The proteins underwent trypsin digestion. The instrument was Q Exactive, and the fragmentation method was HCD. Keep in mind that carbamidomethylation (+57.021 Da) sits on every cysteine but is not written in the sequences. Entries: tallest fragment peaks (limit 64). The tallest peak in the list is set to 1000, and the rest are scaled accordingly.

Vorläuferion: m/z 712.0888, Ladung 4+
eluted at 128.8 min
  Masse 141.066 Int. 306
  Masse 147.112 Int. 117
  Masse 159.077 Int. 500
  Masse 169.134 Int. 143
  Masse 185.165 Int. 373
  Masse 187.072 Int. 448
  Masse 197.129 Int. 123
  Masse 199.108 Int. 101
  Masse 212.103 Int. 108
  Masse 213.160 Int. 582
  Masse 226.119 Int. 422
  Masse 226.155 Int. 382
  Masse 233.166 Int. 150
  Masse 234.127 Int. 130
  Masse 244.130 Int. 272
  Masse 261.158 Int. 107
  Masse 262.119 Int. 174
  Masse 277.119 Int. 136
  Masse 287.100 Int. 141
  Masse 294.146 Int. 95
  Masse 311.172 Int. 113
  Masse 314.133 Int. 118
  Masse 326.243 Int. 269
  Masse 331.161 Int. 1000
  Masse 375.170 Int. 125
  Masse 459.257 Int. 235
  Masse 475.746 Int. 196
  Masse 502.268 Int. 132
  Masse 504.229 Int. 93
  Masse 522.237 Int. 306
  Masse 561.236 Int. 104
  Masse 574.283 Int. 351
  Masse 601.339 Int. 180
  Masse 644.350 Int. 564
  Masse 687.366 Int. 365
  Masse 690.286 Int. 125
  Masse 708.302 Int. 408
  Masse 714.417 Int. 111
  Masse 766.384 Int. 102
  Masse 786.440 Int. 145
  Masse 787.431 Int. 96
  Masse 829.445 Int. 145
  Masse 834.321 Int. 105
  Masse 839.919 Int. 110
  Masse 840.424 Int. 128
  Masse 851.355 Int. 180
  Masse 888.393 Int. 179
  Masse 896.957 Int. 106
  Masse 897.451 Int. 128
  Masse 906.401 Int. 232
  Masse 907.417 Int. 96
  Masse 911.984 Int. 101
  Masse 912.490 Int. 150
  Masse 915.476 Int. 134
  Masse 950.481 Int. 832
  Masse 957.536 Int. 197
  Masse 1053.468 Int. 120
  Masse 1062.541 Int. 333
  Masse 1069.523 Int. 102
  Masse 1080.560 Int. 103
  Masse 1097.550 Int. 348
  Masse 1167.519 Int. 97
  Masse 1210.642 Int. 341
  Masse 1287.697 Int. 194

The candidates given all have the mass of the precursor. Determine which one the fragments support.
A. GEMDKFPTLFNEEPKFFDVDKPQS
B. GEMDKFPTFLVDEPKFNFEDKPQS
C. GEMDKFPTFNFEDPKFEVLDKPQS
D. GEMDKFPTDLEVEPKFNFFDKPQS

GEMDKFPTFNFEDPKFEVLDKPQS, listed as C. Matches among the b and y ions: 8 for A, 10 for B, 18 for C and 8 for D.

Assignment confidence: firm, 99%
Interpreted peaks: 331.161 y3 | 459.257 y4 | 574.283 y5 | 687.366 y6 | 786.440 y7 | 915.476 y8 | 1062.541 y9 | 1287.697 y11 | 644.350 y11++ | 766.384 y13++ | 839.919 y14++ | 1069.523 y18++ | 187.072 b2 | 561.236 b5 | 708.302 b6 | 906.401 b8 | 1053.468 b9 | 1167.519 b10 | 314.133 y3-NH3 | 690.286 b6-H2O | 888.393 b8-H2O | 159.077 a2 | 185.165 int. VL-CO | 199.108 int. PT | 213.160 int. VL | 226.119 int. PQ | 226.155 int. PK | 244.130 int. DK | 262.119 int. FN | 277.119 int. FE | 375.170 int. MDK | 502.268 int. PKFE | 522.237 int. MDKF | 601.339 int. PKFEV | 714.417 int. PKFEVL | 840.424 y14++ isotope